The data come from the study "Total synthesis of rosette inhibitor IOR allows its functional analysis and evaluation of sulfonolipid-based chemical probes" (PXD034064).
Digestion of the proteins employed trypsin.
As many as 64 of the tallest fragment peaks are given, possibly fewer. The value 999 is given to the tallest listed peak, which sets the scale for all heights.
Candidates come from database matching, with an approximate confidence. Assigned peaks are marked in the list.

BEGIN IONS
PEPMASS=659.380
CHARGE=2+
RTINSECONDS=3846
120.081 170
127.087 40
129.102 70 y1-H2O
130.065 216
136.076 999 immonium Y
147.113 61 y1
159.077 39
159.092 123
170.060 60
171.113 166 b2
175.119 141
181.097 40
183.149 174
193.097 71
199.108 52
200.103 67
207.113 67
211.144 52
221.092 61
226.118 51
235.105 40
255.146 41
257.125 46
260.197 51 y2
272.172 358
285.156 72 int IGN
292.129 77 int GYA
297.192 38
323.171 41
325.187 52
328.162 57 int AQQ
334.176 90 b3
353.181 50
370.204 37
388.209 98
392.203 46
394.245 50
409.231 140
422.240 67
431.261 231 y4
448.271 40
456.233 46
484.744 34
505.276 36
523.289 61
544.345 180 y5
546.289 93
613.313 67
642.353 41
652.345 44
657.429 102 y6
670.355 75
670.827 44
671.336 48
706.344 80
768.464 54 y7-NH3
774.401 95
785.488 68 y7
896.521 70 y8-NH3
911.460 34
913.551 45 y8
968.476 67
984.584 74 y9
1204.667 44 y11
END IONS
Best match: IGYAQQIIGNLK 99%
Modified residues: none; Calculated mass: 1316.7452 Da; Matched intensity: 42%; Backbone bonds with an ion: 10 of 11; Measured neutral mass: 1316.745 Da; Residues the ladder does not order: G9-N10